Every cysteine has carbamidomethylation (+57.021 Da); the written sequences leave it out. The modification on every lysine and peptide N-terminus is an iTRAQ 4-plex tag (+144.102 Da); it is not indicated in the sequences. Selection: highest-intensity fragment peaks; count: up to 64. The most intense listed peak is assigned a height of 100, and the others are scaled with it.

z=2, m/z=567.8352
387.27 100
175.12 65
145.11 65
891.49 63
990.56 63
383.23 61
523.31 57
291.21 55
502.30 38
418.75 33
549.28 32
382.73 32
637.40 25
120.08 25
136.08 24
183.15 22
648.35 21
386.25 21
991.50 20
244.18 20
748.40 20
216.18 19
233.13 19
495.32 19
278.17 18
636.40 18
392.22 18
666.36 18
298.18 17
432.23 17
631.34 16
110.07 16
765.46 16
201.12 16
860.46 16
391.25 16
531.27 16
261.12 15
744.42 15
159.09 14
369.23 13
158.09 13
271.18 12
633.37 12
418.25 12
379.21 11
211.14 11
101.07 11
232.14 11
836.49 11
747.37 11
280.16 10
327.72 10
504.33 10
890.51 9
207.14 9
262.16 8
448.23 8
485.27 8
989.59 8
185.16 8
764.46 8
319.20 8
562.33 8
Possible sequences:
1. VFLEN[Deamidated]VIR: 99%
Modified residues: deamidation on N5
Formula: C50[13C]3H87N12[15N]O14
Monoisotopic mass: 1133.6566 Da
Matched intensity: 36%
Bonds covered: 6 of 7
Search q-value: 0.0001
Annotation:
120.08 → imm. F
145.11 → intact tag
158.09 → y1-NH3
175.12 → y1
216.18 → a1
244.18 → b1
271.18 → y2-NH3
387.27 → y3
391.25 → b2
485.27 → y4-NH3
502.30 → y4
504.33 → b3
631.34 → y5
633.37 → b4
744.42 → y6
748.40 → b5
891.49 → y7

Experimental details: The sample comes from Mus musculus. Sample conditions: material: sperm; itraq mix: Cmtm4 knockout and wild type. Enzymatic digestion was performed using trypsin. Mass spectrometer used: Q Exactive.